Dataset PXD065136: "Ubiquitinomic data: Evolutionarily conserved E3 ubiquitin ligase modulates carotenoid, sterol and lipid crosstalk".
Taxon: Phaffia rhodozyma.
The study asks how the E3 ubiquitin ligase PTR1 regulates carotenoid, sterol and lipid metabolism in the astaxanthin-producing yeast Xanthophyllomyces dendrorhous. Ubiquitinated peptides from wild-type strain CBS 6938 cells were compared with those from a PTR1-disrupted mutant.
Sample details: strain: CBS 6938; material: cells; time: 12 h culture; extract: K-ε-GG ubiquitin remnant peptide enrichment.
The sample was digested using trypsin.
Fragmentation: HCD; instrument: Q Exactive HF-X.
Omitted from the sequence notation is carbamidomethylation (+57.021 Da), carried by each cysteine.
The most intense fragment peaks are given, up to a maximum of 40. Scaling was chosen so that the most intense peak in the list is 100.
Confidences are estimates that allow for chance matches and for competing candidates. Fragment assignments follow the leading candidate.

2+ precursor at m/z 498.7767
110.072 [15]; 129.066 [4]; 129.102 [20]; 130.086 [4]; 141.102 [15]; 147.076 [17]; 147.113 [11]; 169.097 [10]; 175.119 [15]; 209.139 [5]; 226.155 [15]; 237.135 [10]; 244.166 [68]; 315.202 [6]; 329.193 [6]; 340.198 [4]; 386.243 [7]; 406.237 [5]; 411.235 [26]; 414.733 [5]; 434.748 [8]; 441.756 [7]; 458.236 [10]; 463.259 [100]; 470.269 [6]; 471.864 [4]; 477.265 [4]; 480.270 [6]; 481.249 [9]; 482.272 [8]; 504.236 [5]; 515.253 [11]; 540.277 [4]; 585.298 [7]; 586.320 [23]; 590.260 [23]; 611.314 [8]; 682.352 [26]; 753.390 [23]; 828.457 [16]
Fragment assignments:
  147.113 y1
  244.166 y2
  315.202 y3
  386.243 y4
  586.320 y6
  828.457 y7
  414.733 y7 2+
  463.259 y8 2+
  169.097 b2
  411.235 b3
  482.272 b4
  611.314 b5
  682.352 b6
  753.390 b7
  129.102 y1-H2O
  130.086 y1-NH3
  226.155 y2-H2O
  141.102 a2
  340.198 internal PK[GG]
  540.277 internal PK[GG]AE
Best candidate: APK[GG]AEAAPK (prob. 99%)
PTMs: a diglycine remnant of ubiquitin on K3 | Chemical formula: C43H73N13O14 | Precursor mass error: -1.1 ppm | Cleavages seen: 8 of 8 | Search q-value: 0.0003 | Species: Phaffia rhodozyma | Residues the ladder does not order: none